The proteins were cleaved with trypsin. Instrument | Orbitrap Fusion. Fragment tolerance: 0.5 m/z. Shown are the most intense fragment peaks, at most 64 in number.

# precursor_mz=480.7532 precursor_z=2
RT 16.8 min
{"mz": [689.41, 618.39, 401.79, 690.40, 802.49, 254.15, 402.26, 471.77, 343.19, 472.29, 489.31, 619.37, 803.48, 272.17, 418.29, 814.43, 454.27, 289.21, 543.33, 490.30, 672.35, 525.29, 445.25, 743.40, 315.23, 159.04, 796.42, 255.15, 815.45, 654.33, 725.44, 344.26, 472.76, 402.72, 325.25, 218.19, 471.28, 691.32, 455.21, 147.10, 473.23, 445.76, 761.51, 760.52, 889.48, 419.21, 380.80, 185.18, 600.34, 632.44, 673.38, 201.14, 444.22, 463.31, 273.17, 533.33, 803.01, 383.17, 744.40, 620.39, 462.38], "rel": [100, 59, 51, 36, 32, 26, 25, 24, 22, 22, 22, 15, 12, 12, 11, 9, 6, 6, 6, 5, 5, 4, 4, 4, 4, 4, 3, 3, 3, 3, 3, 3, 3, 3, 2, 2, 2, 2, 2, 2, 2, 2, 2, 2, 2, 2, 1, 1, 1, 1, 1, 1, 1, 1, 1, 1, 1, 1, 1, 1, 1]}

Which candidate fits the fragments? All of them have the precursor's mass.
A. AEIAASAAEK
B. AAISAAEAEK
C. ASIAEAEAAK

C, peptide ASIAEAEAAK. In terms of matched b and y ions, the counts are 9 for A, 6 for B and 19 for C.

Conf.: 0.99
Peak identities:
218.19  y2
289.21  y3
418.29  y4
489.31  y5
618.39  y6
689.41  y7
802.49  y8
401.79  y8(2+)
445.25  y9(2+)
159.04  b2
272.17  b3
343.19  b4
543.33  b6
743.40  b8
814.43  b9
471.28  y5-H2O
254.15  b3-H2O
325.25  b4-H2O
454.27  b5-H2O
525.29  b6-H2O
654.33  b7-H2O
725.44  b8-H2O
796.42  b9-H2O
315.23  a4
471.77  prec-H2O(2+)
419.21  y4 13C
455.21  b5-H2O 13C
490.30  y5 13C
619.37  y6 13C
690.40  y7 13C
744.40  b8 13C
815.45  b9 13C